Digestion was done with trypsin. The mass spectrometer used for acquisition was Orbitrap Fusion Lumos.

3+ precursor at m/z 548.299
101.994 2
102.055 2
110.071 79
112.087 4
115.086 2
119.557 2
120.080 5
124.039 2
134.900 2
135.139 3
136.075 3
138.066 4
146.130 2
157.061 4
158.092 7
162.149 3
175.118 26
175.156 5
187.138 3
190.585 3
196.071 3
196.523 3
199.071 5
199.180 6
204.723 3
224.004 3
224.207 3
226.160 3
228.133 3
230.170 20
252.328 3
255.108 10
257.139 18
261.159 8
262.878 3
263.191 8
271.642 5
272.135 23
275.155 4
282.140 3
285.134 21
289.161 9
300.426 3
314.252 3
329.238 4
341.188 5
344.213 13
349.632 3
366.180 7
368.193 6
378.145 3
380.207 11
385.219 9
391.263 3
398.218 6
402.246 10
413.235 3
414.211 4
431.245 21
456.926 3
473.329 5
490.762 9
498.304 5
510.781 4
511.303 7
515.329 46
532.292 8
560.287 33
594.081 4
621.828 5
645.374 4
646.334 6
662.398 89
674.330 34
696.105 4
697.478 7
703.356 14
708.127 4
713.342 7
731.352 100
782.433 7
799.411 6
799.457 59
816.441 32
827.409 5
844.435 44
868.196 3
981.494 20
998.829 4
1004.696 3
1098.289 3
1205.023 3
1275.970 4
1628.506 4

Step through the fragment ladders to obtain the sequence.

The precursor ion (m/z 548.299, charge 3+) has a neutral mass of 1641.875 Da.

y ladder as read from the C-terminus, with water plus a proton (19.018) as the base:
y1 175.118: +156.100 = R
y2 289.161: +114.043 = N
y3 402.246: +113.085 = L/I
y4 515.329: +113.083 = L/I
y5 662.398: +147.069 = F
y6 799.457: +137.059 = H
From the last y ion up to MH+: 843.43 = a stretch that the mass alone does not identify

b series, N-terminal end first, starting from the mass of a proton (1.007):
b1 344.213: +343.206 = N with the terminal +229.16
b2 431.245: +87.032 = S
b3 560.287: +129.042 = E
b4 674.330: +114.043 = N
b5 731.352: +57.022 = G
b6 844.435: +113.083 = L/I
b7 981.494: +137.059 = H

The spectrum is assigned to (tmt)-NSENGIHFLLNR, calculated mass 1641.879 Da. The mass differences alone cannot distinguish L from I.

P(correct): 0.99
Identified fragments: {"102.055": "imm E", "110.071": "imm H", "112.087": "imm R-17", "120.080": "imm F", "158.092": "y1-17", "175.118": "y1", "228.133": "internal LN", "230.170": "tag ion", "257.139": "internal HF-28", "261.159": "internal FL", "272.135": "y2-17", "285.134": "internal HF", "289.161": "y2", "344.213": "b1", "385.219": "y3-17", "398.218": "internal IHF", "402.246": "y3", "413.235": "b2-18", "431.245": "b2", "498.304": "y4-17", "511.303": "internal IHFL", "515.329": "y4", "532.292": "a3", "560.287": "b3", "645.374": "y5-17", "646.334": "a4", "662.398": "y5", "674.330": "b4", "703.356": "a5", "713.342": "b5-18", "731.352": "b5", "782.433": "y6-17", "799.457": "y6", "816.441": "a6", "827.409": "b6-17", "844.435": "b6", "981.494": "b7"}